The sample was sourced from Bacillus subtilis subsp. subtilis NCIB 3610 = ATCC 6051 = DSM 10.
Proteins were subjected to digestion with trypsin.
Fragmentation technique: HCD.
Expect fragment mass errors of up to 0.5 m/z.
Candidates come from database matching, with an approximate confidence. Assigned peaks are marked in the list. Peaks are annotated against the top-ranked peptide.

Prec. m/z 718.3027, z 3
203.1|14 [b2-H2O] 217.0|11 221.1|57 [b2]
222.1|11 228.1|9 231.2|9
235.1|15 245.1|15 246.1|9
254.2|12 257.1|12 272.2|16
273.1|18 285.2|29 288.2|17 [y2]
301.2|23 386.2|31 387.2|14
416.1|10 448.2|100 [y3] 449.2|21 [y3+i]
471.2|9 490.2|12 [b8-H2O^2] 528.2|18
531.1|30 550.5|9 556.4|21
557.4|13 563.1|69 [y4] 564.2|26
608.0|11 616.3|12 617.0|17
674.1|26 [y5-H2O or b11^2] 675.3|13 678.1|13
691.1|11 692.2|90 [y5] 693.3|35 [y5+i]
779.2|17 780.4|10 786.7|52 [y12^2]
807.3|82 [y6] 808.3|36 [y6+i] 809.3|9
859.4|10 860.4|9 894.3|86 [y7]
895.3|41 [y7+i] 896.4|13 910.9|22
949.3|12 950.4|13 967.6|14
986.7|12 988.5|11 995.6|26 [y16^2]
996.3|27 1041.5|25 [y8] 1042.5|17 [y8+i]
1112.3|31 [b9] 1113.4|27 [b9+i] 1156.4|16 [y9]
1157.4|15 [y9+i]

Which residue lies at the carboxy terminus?
Arginine (R)

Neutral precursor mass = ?
The neutral mass is 2151.886 Da, from (m/z − 1.00728) × 3.

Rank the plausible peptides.
YGLTFHYDDFSDEDC[Carbamidomethyl]LR
Confidence: almost certain, 99%